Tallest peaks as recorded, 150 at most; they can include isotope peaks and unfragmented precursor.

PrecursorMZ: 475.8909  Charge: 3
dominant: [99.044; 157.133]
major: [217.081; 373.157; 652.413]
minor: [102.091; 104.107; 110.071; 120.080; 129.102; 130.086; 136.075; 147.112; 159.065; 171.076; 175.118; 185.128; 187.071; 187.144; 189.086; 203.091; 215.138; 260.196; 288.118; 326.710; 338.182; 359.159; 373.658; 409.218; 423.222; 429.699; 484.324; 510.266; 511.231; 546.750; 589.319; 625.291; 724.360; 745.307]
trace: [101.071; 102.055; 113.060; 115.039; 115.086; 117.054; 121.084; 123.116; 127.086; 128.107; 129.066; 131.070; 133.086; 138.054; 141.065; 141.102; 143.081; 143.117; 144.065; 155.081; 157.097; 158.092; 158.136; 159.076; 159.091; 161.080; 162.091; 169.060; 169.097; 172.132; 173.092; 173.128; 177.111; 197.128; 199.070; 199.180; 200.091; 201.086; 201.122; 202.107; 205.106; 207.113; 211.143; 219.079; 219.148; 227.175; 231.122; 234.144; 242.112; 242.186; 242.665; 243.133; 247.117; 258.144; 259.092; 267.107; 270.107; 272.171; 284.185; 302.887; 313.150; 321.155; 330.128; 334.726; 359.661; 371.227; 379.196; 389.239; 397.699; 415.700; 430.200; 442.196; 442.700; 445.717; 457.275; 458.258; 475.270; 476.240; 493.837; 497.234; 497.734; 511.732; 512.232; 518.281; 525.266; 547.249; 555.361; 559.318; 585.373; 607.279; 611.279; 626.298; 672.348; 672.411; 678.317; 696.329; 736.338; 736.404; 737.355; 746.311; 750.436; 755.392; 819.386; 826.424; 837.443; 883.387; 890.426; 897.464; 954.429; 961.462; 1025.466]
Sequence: AITDAAM[Oxidation]M[Oxidation]AEELK (confidence 0.90)
Formula: C58H100N14O23S2
Monoisotopic mass: 1424.6527 Da
Precursor error: -1.3 ppm
Backbone bonds with an ion: 9 of 12
Stretches of unproven order: A1-I2, T3-D4
Ion assignments:
| m/z | ion |
|---|---|
| 102.055 | Imm-E |
| 129.102 | y_1-H2O |
| 130.086 | y_1-NH3 |
| 147.112 | y_1 |
| 157.133 | a_2 |
| 158.136 | a_2 isotope |
| 185.128 | b_2 |
| 242.186 | y_2-H2O |
| 260.196 | y_2 |
| 371.227 | y_3-H2O |
| 389.239 | y_3 |
| 442.196 | y_7++ |
| 442.700 | y_7++ isotope |
| 518.281 | y_4 |
| 525.266 | b_6-H2O |
| 589.319 | y_5 |
| 819.386 | y_7-CH4SO |
| 883.387 | y_7 |
| 890.426 | y_8-CH4SO |
| 954.429 | y_8 |
| 961.462 | y_9-CH4SO |
| 1025.466 | y_9 |
Probably co-isolated: HEM[Oxidation]PPHIYAIADTAYR/4 at m/z 475.98, with y_1 175.118, b_2 267.107, y_2 338.182, y_3 409.218, y_4 510.266, y_5 625.291, y_6 696.329, b_6 745.307

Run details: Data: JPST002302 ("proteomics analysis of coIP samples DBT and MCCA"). The sample material stems from Mus musculus. Conditions of this sample: genotype: wild type; treatment: anti-MCCA antibody pull-down. The proteins were cleaved with trypsin. MS instrument: Q Exactive | fragmentation: HCD.